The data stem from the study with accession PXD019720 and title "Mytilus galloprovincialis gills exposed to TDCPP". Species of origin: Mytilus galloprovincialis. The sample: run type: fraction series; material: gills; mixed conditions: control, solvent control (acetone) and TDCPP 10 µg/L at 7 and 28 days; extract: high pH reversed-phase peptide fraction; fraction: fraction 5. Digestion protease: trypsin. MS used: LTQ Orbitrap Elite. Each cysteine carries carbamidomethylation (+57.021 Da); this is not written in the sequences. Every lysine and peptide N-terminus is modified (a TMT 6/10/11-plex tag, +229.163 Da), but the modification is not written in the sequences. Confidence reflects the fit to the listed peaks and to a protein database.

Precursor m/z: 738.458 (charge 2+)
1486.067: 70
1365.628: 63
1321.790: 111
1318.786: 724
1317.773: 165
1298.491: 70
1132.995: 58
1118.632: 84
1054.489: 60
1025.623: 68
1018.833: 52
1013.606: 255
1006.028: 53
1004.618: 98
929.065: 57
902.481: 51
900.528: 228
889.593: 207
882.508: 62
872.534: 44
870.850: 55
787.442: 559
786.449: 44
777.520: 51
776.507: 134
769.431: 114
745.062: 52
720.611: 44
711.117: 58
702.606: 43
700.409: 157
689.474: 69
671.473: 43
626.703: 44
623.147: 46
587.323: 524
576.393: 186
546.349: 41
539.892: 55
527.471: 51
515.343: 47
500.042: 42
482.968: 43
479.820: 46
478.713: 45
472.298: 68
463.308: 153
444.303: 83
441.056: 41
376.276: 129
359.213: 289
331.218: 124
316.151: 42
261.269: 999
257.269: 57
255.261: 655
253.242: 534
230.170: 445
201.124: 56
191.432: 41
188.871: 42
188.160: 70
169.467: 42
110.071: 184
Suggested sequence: ELDLSILSK
Certainty: secure
Competing matches: nothing close
Chemical formula: C61[13C]8H120N12[15N]2O20; Calculated mass: 1474.9012 Da; Share of listed intensity explained: 43%; Neutral mass: 1474.901 Da; Order taken from the database: none
Explained peaks:
* 230.170 = intact tag
* 316.151 = int(DLS)
* 331.218 = a1
* 359.213 = b1
* 376.276 = y1
* 444.303 = a2
* 463.308 = y2
* 472.298 = b2
* 576.393 = y3
* 587.323 = b3
* 689.474 = y4
* 700.409 = b4
* 769.431 = b5-18
* 776.507 = y5
* 787.442 = b5
* 872.534 = a6
* 882.508 = b6-18
* 889.593 = y6
* 900.528 = b6
* 1004.618 = y7
* 1013.606 = b7